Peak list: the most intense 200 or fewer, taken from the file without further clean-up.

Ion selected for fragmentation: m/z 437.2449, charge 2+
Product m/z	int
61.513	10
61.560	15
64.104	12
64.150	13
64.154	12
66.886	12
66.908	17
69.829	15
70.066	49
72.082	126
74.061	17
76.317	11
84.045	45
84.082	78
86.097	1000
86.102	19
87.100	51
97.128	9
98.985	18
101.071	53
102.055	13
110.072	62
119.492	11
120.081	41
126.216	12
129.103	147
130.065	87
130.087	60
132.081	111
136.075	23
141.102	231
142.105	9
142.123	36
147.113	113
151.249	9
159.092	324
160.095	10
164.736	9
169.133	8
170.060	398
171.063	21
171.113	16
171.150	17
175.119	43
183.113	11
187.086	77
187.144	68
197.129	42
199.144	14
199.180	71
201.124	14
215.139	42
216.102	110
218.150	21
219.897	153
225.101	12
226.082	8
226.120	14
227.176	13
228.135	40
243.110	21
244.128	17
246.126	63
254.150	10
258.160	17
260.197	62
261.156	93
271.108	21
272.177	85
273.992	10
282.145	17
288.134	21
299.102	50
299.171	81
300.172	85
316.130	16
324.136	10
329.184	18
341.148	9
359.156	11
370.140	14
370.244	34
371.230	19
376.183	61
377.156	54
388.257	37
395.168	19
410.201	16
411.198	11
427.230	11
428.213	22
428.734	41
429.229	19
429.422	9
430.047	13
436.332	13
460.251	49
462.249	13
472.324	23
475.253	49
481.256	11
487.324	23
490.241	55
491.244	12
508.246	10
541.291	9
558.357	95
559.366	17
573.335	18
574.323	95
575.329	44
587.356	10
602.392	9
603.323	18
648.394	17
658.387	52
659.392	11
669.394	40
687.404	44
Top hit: WEAVQLK
Est. probability: 99%
Runners-up: none in contention
Modifications: none
Formula: C41H64N10O11
Calculated mass: 872.4756 Da
Precursor mass error: -0.4 ppm
Matched intensity: 43%
Bond coverage: 6 of 6
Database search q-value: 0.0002
Taxon: Drosophila melanogaster
Stretches of unproven order: none
Ion assignments:
| m/z | ion |
|---|---|
| 147.113 | y1 |
| 260.197 | y2 |
| 388.257 | y3 |
| 487.324 | y4 |
| 558.357 | y5 |
| 687.404 | y6 |
| 316.130 | b2 |
| 129.103 | y1-H2O |
| 130.087 | y1-NH3 |
| 370.244 | y3-H2O |
| 371.230 | y3-NH3 |
| 669.394 | y6-H2O |
| 288.134 | a2 |
| 428.734 | parent-NH3++ |
| 299.171 | int. AVQ |
| 428.213 | int. EAVQ |
| 72.082 | Imm-V |
| 84.045 | Imm-E-H2O |
| 84.082 | Imm-K-NH3 |
| 86.097 | Imm-L/I |
| 101.071 | Imm-Q |
| 102.055 | Imm-E |
| 159.092 | Imm-W |
| 87.100 | Imm-L/I 13C |
| 160.095 | Imm-W 13C |

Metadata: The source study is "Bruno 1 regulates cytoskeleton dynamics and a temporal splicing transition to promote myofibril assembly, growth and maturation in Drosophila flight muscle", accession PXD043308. The sample comes from Drosophila melanogaster. Recorded for this sample: material: flight muscle. The peptides come from proteins digested with trypsin. The fragmentation method was HCD, and the measurements were made on Q Exactive HF.